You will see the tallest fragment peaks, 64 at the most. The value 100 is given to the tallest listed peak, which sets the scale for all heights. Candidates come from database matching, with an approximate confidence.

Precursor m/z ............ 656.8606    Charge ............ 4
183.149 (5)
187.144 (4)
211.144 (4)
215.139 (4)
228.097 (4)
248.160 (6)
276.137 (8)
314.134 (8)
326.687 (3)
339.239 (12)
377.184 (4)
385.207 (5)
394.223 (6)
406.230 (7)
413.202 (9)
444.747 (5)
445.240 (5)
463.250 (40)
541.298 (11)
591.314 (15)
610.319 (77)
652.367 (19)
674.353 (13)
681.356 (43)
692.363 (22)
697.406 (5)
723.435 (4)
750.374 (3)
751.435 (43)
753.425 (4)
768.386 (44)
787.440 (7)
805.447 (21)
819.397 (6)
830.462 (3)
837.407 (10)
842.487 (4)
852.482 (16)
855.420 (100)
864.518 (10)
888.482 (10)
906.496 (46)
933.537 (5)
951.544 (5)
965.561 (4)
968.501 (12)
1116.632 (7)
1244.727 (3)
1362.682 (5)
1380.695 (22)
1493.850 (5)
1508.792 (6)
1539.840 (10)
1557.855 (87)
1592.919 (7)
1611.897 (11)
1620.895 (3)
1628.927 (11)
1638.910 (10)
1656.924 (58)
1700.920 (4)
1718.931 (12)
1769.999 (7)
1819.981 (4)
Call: M[Oxidation]KTTLTLTPLKPTDVLSSAFGGTTK - 0.99
Formula: C116H198N28O38S; Calculated mass: 2623.4143 Da; Precursor mass error: -0.4 ppm; Backbone bonds with an ion: 18 of 24; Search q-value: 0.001; From protein: Uncharacterized protein (NVIE_016740, A0A060HS03); Location: 902-926; Neutral mass: 2623.413 Da; Order not shown by the fragments: M1-K2, T4-L5, P12-D14, G22-T23, T24-K25
Ions assigned: 248.160: y2; 406.230: y4; 463.250: y5; 610.319: y6; 681.356: y7; 768.386: y8; 855.420: y9; 968.501: y10; 1380.695: y14; 1508.792: y15; 541.298: y16^3; 1718.931: y17; 1819.981: y18; 276.137: b2; 377.184: b3; 591.314: b5; 692.363: b6; 805.447: b7; 906.496: b8; 1116.632: b10; 1244.727: b11; 1557.855: b14; 1656.924: b15; 1769.999: b16; 445.240: y5-H2O; 750.374: y8-H2O; 837.407: y9-H2O; 1362.682: y14-H2O; 1700.920: y17-H2O; 674.353: b6-H2O; 787.440: b7-H2O; 394.223: b7-H2O^2; 888.482: b8-H2O; 444.747: b8-H2O^2; 1493.850: b14-CH4SO; 1539.840: b14-H2O; 1592.919: b15-CH4SO; 1638.910: b15-H2O; 1628.927: a15; 183.149: int(PL-CO); 187.144: int(TL-CO); 211.144: int(PL); 215.139: int(TL); 314.134: int(PTD); 339.239: int(PLK); 413.202: int(PTDV); 652.367: int(PLKPTD)

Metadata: The sample was prepared from Nitrososphaera viennensis EN76. Sample details: strain: EN76; material: membrane fraction; medium: freshwater medium with ammonium chloride and pyruvate; setting: continuous bioreactor culture; extract: n-dodecyl-beta-D-maltoside solubilised membrane proteins, gel bands. Protease used: trypsin. Note that the instrument was Q Exactive HF. The software merged each recognised isotope cluster into one peak at charge 1.